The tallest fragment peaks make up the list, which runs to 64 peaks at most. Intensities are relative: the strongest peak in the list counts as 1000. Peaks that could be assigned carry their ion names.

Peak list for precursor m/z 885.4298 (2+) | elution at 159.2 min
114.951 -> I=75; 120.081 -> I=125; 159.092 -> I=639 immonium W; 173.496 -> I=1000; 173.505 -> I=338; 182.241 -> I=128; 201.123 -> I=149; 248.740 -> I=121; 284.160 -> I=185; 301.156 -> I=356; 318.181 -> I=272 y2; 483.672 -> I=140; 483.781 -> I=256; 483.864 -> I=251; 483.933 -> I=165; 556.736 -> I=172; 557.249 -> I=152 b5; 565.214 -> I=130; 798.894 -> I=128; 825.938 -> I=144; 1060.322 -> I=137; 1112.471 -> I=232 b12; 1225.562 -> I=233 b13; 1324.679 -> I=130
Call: C[+58.0055]PQLGGPEASGGLVQWI
Conf.: very likely, 90%
Theoretical neutral mass: 1768.8454 Da | Precursor mass error: -0.2 ppm | Intensity explained: 27% | Backbone bonds with an ion: 4 of 16 | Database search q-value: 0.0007 | From protein: Pleckstrin homology domain-containing family N member 1 (PLEKHN1, Q494U1) | Residues: 595-611 | Protein's organism: Homo sapiens | Measured neutral mass: 1768.845 Da | Order not fixed by the main ion series: C1-G5, G6-G12, V14-Q15, W16-I17

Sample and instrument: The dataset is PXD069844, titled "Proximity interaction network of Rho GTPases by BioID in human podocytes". The sample comes from Homo sapiens. Recorded for this sample: material: immortalized podocytes, streptavidin pulldown; treatment: BioID bait Rac1; genotype: nucleotide-free mutant. Protein cleavage by trypsin. The instrument was Orbitrap Fusion.